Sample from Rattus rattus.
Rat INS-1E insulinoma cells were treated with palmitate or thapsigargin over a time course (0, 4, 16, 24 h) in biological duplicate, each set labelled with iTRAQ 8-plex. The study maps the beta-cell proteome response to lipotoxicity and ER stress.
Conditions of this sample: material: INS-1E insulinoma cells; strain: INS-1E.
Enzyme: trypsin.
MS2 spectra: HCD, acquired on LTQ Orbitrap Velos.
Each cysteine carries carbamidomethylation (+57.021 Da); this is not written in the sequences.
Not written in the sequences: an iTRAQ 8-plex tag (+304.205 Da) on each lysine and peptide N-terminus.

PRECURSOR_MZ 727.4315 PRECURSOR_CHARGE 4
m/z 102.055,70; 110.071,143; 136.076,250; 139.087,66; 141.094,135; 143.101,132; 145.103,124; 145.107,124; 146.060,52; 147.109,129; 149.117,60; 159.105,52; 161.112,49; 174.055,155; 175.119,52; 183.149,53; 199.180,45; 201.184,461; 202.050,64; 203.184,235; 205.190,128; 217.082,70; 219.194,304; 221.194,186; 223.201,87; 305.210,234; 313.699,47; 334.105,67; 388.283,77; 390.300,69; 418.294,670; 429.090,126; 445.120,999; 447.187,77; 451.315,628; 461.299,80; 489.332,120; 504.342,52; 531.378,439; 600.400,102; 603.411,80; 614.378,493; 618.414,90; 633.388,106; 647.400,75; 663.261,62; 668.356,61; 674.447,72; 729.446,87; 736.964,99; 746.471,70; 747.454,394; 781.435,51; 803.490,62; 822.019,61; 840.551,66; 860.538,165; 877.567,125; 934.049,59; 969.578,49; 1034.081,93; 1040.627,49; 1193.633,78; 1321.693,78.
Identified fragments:
451.315	y_1 +K
614.378	y_2 +Y
840.551	y_4 +LL
969.578	y_5 +E
1040.627	y_6 +A
736.964	y_7^2+ +K
822.019	y_9^2+ +GI
418.294	b_1 +L
531.378	b_2 +I
618.414	b_3 +S
747.454	b_4 +E
860.538	b_5 +L
1193.633	b_7 +W[+31.9898]D
1321.693	b_9 +AG
934.049	b_11^2+ +IK
1034.081	b_13^2+ +AE
600.400	b_3-H2O
729.446	b_4-H2O
390.300	a_1
217.082	internal-SE
334.105	internal-W[+31.9898]D
447.187	internal-LW[+31.9898]D
504.342	internal-KA
603.411	internal-GIK
633.388	internal-KAE
674.447	internal-AGIK
746.471	internal-IKAE
102.055	immonium E
136.076	immonium Y
305.210	whole tag
Putative peptide: LISELW[+31.9898]DAGIKAELLYK
ID confidence: 0.85
PTMs: dioxidation on W6 | Molecular formula: C114[13C]21H220N29[15N]3O37 | Intensity explained: 51% | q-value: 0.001